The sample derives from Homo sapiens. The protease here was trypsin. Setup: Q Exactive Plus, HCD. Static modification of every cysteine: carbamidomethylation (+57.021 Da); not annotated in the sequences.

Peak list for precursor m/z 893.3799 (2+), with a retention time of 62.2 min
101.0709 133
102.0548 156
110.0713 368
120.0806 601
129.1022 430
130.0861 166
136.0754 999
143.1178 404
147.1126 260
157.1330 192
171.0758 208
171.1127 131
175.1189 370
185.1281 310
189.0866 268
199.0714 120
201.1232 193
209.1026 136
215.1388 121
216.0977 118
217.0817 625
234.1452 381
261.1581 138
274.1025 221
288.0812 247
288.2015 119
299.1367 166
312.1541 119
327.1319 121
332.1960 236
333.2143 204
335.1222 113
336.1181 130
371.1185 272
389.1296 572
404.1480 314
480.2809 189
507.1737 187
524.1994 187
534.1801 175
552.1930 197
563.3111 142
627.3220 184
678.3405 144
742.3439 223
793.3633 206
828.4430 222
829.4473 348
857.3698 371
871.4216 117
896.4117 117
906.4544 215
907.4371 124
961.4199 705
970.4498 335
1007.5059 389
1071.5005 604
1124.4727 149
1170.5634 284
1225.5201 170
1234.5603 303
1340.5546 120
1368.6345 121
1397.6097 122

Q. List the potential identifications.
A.
  TDGDYYTLDDM[Oxidation]FVSK (almost certain)

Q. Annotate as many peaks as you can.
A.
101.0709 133 ?
102.0548 156 ?
110.0713 368 ?
120.0806 601 Imm-F
129.1022 430 y1-H2O
130.0861 166 y1-NH3
136.0754 999 Imm-Y
143.1178 404 ?
147.1126 260 y1
157.1330 192 ?
171.0758 208 ?
171.1127 131 ?
175.1189 370 ?
185.1281 310 ?
189.0866 268 a2
199.0714 120 b2-H2O
201.1232 193 ?
209.1026 136 ?
215.1388 121 internal TL
216.0977 118 ?
217.0817 625 b2
234.1452 381 y2
261.1581 138 ?
274.1025 221 b3
288.0812 247 internal DGD
288.2015 119 ?
299.1367 166 internal YY-CO
312.1541 119 ?
327.1319 121 internal YY
332.1960 236 ?
333.2143 204 y3
335.1222 113 ?
336.1181 130 internal GDY
371.1185 272 b4-H2O
389.1296 572 b4
404.1480 314 ?
480.2809 189 y4
507.1737 187 ?
524.1994 187 a5
534.1801 175 b5-H2O
552.1930 197 b5
563.3111 142 ?
627.3220 184 y5
678.3405 144 y6-CH4SO
742.3439 223 y6
793.3633 206 ?
828.4430 222 ?
829.4473 348 ?
857.3698 371 y7
871.4216 117 ?
896.4117 117 ?
906.4544 215 y8-CH4SO
907.4371 124 ?
961.4199 705 ?
970.4498 335 y8
1007.5059 389 y9-CH4SO
1071.5005 604 y9
1124.4727 149 ?
1170.5634 284 y10-CH4SO
1225.5201 170 ?
1234.5603 303 y10
1340.5546 120 ?
1368.6345 121 ?
1397.6097 122 ?

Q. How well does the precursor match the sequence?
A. The mass error is +0.1 ppm, as the calculated m/z is 893.3798.

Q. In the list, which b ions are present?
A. b2, b3, b4 and b5.

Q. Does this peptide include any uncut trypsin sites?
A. Zero.